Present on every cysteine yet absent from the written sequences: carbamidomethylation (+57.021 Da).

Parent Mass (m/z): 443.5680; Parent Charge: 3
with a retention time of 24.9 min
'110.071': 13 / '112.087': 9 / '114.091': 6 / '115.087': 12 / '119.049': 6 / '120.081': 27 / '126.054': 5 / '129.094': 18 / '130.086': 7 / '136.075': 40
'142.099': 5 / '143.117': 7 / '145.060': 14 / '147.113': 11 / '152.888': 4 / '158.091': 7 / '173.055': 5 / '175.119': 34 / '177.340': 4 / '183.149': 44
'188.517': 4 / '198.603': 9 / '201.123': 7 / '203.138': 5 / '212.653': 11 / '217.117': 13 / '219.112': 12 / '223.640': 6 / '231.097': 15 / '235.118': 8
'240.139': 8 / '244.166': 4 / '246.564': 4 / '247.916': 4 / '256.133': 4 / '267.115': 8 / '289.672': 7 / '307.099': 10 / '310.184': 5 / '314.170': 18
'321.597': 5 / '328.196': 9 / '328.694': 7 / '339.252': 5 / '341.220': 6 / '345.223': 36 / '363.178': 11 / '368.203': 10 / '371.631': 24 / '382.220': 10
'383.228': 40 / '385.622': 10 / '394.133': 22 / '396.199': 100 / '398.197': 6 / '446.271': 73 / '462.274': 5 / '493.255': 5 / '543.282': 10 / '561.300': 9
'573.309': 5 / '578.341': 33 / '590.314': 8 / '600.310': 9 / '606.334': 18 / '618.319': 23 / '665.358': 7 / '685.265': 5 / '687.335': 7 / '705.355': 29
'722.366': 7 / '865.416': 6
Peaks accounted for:
b4-H2O	396.199
y4	446.271
y3	345.223
y1	175.119
y7	705.355
y6	618.319
b6-H2O	606.334
internal-GARP	382.220
y5-H2O	543.282
y3-NH3	328.196
y6-H2O	600.310
R-NH3 immonium	112.087
b4-H2O++	198.603
y5	561.300
y7-H2O	687.335
y1-NH3	158.091
b9-H2O	865.416
y4++	223.640
b5-H2O	493.255
b5++	256.133
Peptide matches:
1. EGARPISGDTGLR - 0.99
Modified residues: none
Formula: C54H93N19O20
Monoisotopic mass: 1327.6844 Da
Error: -1.7 ppm
Share of listed intensity explained: 41%
Bonds covered: 7 of 12
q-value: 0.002
Observed mass: 1327.682 Da
Order not shown by the fragments: E1-P5, G11-L12

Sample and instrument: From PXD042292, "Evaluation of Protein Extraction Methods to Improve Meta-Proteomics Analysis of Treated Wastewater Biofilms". Digested with trypsin. The measurements were made on Q Exactive HF.